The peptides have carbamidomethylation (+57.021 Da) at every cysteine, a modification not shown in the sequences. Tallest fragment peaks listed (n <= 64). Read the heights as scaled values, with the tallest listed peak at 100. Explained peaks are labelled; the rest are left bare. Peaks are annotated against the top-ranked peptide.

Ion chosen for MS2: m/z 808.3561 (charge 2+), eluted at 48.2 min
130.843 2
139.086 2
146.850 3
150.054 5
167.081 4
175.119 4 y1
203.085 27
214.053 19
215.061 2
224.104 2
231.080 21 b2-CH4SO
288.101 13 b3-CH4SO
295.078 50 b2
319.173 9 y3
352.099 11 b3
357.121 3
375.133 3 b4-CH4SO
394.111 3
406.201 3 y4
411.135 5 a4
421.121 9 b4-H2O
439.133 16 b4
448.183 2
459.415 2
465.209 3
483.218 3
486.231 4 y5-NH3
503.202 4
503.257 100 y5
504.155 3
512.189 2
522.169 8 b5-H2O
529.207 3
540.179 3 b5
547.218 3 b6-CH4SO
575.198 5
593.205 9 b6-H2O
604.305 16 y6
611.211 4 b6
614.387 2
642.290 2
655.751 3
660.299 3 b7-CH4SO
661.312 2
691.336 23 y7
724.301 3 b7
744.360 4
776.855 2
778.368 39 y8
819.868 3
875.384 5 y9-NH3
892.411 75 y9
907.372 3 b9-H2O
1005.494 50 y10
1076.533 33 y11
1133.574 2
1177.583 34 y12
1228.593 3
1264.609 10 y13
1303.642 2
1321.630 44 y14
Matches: {"M[Oxidation]M[Oxidation]GSTALNSSTPSGSR": "very strong, 99%"}
Molecular formula: C61H106N20O27S2
Precursor mass error: -0.1 ppm
Bond coverage: 13 of 15
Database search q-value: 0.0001
Precursor neutral mass: 1614.698 Da
Residues whose order the peaks leave open: G14-S15

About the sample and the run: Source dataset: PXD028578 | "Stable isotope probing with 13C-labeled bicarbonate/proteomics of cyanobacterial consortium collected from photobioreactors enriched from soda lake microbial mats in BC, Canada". Stable isotope probing with 13C-bicarbonate combined with metaproteomics was used to follow carbon transfer from the cyanobacterium Candidatus Phormidium alkaliphilum to heterotrophic members of an alkaliphilic soda-lake consortium. Cultures from a stirred photobioreactor received 2% 13C bicarbonate under a 16:8 h light:dark cycle. Samples were taken initially and at the end of each day and night over two days. The sample: organism: cyanobacterial consortium (Candidatus Phormidium alkaliphilum with heterotrophic bacteria); material: cell pellet; treatment: 13C-bicarbonate (2% 13C); setting: stirred photobioreactor, 16:8 h light:dark. Enzymatic digestion was performed using trypsin. Instrument used: Q Exactive. Fragmentation used: HCD.